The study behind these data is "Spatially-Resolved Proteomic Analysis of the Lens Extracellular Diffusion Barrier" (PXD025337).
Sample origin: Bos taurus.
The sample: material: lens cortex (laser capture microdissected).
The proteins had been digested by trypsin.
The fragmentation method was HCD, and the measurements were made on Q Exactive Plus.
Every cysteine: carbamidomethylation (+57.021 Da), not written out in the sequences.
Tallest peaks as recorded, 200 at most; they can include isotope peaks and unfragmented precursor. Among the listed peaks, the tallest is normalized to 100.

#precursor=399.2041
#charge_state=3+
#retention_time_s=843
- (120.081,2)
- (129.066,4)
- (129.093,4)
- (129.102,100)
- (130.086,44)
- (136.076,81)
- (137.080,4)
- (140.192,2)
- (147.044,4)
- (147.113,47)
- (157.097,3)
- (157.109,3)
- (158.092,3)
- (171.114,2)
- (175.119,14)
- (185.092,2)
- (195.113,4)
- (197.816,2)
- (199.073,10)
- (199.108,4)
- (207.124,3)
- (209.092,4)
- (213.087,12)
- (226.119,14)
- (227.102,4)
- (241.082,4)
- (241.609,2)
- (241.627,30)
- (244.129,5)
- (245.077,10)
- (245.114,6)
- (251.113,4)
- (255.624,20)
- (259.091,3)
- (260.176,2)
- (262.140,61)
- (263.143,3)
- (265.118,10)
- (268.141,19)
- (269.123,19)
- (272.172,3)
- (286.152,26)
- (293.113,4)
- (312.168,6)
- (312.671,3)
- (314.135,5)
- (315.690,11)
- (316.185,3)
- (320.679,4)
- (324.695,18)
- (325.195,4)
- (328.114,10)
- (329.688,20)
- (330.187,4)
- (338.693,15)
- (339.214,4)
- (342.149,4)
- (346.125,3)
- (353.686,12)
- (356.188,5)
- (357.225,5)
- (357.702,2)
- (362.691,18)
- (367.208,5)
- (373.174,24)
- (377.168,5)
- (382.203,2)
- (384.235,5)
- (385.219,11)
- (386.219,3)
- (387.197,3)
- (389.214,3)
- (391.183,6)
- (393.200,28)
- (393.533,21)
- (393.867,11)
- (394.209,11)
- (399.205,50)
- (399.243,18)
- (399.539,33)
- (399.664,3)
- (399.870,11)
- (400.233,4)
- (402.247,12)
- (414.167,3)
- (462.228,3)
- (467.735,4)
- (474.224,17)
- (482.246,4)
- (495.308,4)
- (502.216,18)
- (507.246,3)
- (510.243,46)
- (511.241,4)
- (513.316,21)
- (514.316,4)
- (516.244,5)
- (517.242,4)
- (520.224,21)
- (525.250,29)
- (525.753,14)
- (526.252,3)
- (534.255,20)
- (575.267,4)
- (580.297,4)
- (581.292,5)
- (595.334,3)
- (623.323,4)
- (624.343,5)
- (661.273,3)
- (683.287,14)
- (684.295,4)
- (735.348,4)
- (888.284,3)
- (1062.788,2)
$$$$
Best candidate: ERVKYEEDK (confident)
Modified residues: none
Molecular formula: C51H82N14O19
Theoretical neutral mass: 1194.5881 Da
Protein: Nexilin (NEXN, E1BDF0)
Precursor neutral mass: 1194.590 Da
Order not shown by the fragments: none
Ions assigned:
y1-18: 129.10
y1-17: 130.09
Y immonium: 136.08
Y immonium iso1: 137.08
y1: 147.11
internal-EE-18: 241.08
y2-18: 244.13
internal-ED: 245.08
y2-17: 245.11
internal-EE: 259.09
y2: 262.14
y2 iso1: 263.14
internal-YE-28: 265.12
b2-18: 268.14
b2-17: 269.12
b2: 286.15
internal-YE: 293.11
b5-18(2+): 329.69
b5-18(2+) iso1: 330.19
b5(2+): 338.69
y5(2+): 342.15
y8(3+): 356.19
a3: 357.23
b3-18: 367.21
y3-18: 373.17
b3: 385.22
b3 iso1: 386.22
y3: 391.18
parent-18(3+): 393.20
parent-18(3+) iso1: 393.53
parent-18(3+) iso2: 393.87
b6-18(2+): 394.21
parent(3+): 399.21
parent(3+) iso1: 399.54
parent(3+) iso2: 399.87
b7(2+): 467.74
b4-18: 495.31
y4-18: 502.22
b4: 513.32
b4 iso1: 514.32
b8-18(2+): 516.24
y4: 520.22
b8(2+): 525.25
b8(2+) iso1: 525.75
b8(2+) iso2: 526.25
y5: 683.29
y5 iso1: 684.30